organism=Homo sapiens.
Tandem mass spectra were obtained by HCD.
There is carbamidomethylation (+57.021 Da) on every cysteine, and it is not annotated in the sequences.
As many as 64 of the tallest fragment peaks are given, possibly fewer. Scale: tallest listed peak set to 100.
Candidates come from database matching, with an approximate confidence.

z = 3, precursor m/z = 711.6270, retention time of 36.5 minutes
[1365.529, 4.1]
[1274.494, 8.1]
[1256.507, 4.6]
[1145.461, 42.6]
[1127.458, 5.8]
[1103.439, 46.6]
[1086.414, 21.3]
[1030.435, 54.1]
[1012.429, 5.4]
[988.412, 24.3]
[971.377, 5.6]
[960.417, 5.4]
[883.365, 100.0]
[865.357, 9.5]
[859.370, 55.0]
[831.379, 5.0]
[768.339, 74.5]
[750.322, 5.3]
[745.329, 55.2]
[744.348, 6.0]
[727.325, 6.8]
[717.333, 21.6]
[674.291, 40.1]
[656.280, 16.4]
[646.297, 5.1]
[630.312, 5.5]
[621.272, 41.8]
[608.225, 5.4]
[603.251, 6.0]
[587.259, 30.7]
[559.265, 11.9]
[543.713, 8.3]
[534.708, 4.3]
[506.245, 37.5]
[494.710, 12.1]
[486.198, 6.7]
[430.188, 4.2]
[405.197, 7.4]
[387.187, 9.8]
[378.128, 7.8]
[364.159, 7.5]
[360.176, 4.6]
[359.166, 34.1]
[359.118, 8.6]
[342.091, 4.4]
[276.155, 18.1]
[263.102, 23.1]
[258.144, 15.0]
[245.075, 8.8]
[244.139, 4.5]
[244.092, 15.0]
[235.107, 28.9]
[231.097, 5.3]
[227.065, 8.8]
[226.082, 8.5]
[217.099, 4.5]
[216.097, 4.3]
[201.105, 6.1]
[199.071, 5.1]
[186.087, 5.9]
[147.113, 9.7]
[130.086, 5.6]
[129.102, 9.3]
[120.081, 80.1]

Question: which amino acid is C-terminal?
Lysine, written K.

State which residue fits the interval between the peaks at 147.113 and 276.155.
The residue mass of glutamate (E) is 129.043, which matches the gap of 129.042.

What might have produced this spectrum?
DSRPMSANEDFDFDTEEK - confident, 99%

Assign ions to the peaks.
y7 at 883.365, Imm-F at 120.081, y6 at 768.339, b7 at 745.329, b8 at 859.370, y8 at 1030.435, b10 at 1103.439, y9 at 1145.461, y5 at 621.272, b6 at 674.291, y4 at 506.245, b3 at 359.166, b5 at 587.259, int. DF-CO at 235.107, b9 at 988.412, int. DF at 263.102, a7 at 717.333, b10-NH3 at 1086.414, y2 at 276.155, b6-H2O at 656.280, int. NE at 244.092, y2-H2O at 258.144, b9++ at 494.710, a5 at 559.265, y3-H2O at 387.187, y1 at 147.113, y7-H2O at 865.357, y1-H2O at 129.102, int. ED-H2O at 227.065, int. ED at 245.075, int. NED at 359.118, int. NE-H2O at 226.082, b10-NH3++ at 543.713, y10 at 1274.494, int. DFD at 378.128, b7-H2O++ at 364.159, y3 at 405.197, b9-NH3++ at 486.198, int. AN at 186.087, y9-H2O at 1127.458, y1-NH3 at 130.086, b9-NH3 at 971.377, a9 at 960.417, y8-H2O at 1012.429, int. TE at 231.097, y6-H2O at 750.322, a6 at 646.297, a8 at 831.379, int. SR at 244.139, int. NE-CO at 216.097, b8++ at 430.188, b12 at 1365.529